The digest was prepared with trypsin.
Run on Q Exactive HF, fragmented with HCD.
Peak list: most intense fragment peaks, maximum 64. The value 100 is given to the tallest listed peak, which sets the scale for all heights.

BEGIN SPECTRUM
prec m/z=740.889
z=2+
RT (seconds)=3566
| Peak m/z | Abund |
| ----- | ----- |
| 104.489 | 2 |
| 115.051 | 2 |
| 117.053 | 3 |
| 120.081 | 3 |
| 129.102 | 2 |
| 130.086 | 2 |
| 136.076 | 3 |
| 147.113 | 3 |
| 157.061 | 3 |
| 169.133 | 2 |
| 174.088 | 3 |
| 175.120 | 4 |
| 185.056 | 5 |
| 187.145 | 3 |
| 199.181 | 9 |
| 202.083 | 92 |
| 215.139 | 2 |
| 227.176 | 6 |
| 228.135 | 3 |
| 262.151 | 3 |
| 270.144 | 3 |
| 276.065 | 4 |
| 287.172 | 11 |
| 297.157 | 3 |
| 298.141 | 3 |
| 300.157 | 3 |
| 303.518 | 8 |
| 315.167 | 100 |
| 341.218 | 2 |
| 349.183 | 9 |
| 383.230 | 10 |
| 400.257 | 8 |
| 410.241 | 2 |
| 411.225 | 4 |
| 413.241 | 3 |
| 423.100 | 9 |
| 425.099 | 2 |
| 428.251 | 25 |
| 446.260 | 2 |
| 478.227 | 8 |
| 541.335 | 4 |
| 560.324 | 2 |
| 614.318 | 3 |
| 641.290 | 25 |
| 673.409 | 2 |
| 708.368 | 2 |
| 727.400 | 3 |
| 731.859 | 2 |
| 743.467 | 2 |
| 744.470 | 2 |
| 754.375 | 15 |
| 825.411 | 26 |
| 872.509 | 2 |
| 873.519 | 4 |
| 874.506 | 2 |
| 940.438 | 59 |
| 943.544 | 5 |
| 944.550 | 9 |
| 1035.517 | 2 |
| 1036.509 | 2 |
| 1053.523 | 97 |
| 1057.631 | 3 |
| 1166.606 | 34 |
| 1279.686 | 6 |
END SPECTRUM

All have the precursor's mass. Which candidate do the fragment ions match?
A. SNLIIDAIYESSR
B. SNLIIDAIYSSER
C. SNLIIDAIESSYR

It is A, SNLIIDAIYESSR.

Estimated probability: 99%
What each peak is: 315.167 = b3, 1053.523 = y9, 202.083 = b2, 940.438 = y8, 1166.606 = y10, 825.411 = y7, 641.290 = y5, 428.251 = b4, 754.375 = y6, 287.172 = a3, 199.181 = LI-CO internal, 349.183 = y3, 400.257 = a4, 478.227 = y4, 1279.686 = y11, 227.176 = LI internal, 185.056 = b2-NH3, 175.120 = y1, 541.335 = b5, 411.225 = b4-NH3, 297.157 = b3-H2O, 136.076 = imm. Y, 727.400 = b7, 413.241 = IIDA internal, 300.157 = IDA internal, 228.135 = NL internal, 174.088 = a2, 298.141 = b3-NH3, 262.151 = y2, 410.241 = b4-H2O, 341.218 = NLI internal, 1035.517 = y9-H2O